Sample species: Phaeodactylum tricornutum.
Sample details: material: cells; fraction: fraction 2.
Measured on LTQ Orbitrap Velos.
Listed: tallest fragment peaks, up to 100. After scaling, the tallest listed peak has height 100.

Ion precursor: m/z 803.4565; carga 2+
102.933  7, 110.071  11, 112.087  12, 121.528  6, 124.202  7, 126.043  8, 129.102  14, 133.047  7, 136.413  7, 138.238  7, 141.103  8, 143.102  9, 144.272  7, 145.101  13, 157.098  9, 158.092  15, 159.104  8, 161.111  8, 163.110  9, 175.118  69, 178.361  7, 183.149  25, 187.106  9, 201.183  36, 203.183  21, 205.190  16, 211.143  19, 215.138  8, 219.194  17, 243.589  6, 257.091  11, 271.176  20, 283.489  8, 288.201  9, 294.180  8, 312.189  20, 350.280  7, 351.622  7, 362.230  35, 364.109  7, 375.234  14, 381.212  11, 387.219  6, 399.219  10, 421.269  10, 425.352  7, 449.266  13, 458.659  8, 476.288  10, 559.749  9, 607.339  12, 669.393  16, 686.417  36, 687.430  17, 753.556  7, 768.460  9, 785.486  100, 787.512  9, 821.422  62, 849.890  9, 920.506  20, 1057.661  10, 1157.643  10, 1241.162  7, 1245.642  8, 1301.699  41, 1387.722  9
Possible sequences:
* (+304.21)-GSTGVDVPITSLR	0.99
Modifications: an iTRAQ 8-plex tag on the N-terminus
Formula: C62[13C]7H120N19[15N]O23
Monoisotopic mass: 1604.9040 Da
Explained intensity: 59%
Cleavages seen: 9 of 12
Measured neutral mass: 1604.898 Da
Order not shown by the fragments: T3-G4, V5-D6, P8-I9
Peak labels: 175.118: y1, 288.201: y2, 375.234: y3, 476.288: y4, 686.417: y6, 785.486: y7, 1157.643: y11, 362.230: b1, 449.266: b2, 607.339: b4, 821.422: b6, 920.506: b7, 158.092: y1-NH3, 271.176: y2-NH3, 669.393: y6-NH3, 768.460: y7-NH3, 421.269: a2, 129.102: internal-GV-CO, 157.098: internal-GV, 183.149: internal-PI-CO, 211.143: internal-PI, 215.138: internal-IT, 294.180: internal-PIT-H2O, 312.189: internal-PIT, 399.219: internal-PITS, 112.087: imm(R-NH3), 687.430: y6 M+1